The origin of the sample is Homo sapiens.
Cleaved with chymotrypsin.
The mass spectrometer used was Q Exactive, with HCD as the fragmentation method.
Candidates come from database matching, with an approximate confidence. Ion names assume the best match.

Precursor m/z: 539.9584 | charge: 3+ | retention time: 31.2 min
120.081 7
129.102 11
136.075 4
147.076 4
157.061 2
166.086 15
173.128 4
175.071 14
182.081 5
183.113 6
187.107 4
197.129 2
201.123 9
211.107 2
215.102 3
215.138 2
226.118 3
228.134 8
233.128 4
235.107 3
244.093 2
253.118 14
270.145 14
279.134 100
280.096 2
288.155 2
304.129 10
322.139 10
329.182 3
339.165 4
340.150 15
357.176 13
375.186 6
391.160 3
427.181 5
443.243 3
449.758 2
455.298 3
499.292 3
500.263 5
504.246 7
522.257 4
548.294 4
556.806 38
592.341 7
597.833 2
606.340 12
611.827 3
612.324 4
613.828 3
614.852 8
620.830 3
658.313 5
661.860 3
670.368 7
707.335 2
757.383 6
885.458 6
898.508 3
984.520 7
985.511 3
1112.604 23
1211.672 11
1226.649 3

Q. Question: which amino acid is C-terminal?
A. Tyrosine, symbol Y.

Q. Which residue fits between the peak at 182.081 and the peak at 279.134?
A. Observed 97.053, residue mass 97.053, matched to proline (P).

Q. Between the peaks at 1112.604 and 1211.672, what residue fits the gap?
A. The peaks are 99.068 apart, matching valine (V) with residue mass 99.068.

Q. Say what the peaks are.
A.
y1 +Y	182.081
y2 +P	279.134
b2 +IN	228.134
b4 +KV	455.298
b8	898.508
b8^2	449.758
b9^2 +V	499.292
b10 +D	1112.604
b10^2	556.806
b11 +V	1211.672
b11^2	606.340
b12^2 +Q	670.368
b2-17	211.107
b10-17^2	548.294
b11-17^2	597.833
b12-17^2	661.860
internal VT-28	173.128
internal VT-18	183.113
internal DV-28	187.107
internal VT	201.123
internal DV	215.102
internal QP	226.118
Imm-Y	136.075

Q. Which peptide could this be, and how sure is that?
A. {"INKVTRADVDVQPY": "99%"}

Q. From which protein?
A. GTP-binding protein 4 (GTPBP4, Q9BZE4), residues 185 to 198.